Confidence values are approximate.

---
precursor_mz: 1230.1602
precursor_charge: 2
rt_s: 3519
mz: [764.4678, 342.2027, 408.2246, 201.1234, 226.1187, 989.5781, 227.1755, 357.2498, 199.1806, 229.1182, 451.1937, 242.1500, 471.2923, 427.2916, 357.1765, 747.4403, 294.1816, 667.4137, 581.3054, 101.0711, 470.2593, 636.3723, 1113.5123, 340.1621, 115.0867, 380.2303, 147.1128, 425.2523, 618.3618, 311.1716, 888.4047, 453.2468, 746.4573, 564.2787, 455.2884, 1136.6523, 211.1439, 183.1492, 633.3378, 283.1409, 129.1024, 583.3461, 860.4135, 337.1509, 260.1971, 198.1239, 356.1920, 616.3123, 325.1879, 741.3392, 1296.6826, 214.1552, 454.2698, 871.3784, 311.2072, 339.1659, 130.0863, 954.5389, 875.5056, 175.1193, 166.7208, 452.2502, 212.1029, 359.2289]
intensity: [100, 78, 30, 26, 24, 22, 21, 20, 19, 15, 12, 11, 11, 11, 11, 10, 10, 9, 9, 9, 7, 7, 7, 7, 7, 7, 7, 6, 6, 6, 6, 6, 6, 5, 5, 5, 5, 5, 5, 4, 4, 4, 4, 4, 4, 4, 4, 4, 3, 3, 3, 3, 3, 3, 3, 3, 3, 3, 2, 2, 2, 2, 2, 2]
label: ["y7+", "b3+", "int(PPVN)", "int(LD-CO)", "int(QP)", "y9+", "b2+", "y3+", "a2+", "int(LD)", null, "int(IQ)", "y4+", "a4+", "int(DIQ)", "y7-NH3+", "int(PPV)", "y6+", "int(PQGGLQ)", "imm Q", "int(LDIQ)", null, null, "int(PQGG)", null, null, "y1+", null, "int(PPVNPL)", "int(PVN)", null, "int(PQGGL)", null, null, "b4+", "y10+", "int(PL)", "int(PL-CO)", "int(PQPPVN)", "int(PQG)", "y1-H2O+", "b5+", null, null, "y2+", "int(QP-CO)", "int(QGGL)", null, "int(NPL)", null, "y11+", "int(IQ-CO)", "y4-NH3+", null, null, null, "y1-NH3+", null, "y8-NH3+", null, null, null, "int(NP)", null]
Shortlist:
1. ILDIQPQGGLQC[Carbamidomethyl]FPQPPVNPLK, probability 0.99
Modified residues: carbamidomethylation on C12 | Elemental formula: C112H179N29O31S | Theoretical neutral mass: 2458.3043 Da | Explained intensity: 85% | Bond coverage: 13 of 21 | Order not fixed by the main ion series: P6-Q11, P14-Q15, P17-V18

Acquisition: Taxon: Homo sapiens. Sample conditions: clinical group: histologically normal; time: adult; material: platelets; extract: basic reversed-phase peptide fractionation; method: basic reversed-phase fractionation, LTQ Orbitrap Velos; fraction: 02. Tandem mass spectra were obtained by HCD.